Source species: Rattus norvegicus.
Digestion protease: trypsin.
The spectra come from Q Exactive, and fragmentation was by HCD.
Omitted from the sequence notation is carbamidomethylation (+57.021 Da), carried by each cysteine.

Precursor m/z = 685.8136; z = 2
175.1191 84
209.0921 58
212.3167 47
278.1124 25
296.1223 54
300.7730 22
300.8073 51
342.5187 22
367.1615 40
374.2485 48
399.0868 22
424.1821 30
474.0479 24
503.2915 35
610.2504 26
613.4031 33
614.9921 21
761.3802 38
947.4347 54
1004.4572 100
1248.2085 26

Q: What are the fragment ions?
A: 175.1191 is y1, 374.2485 is y3, 503.2915 is y4, 761.3802 is y6, 947.4347 is y8, 1004.4572 is y9, 209.0921 is b2, 296.1223 is b3, 367.1615 is b4, 424.1821 is b5, 610.2504 is b7, 278.1124 is b3-H2O

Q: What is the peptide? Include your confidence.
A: (-17.03)-QPSAGGEEEEKAR 99%

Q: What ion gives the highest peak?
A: It is y9 at m/z 1004.4572: the last 9 residues (GGEEEEKAR), charge 1+.

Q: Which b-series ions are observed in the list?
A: b2, b3, b4, b5 and b7.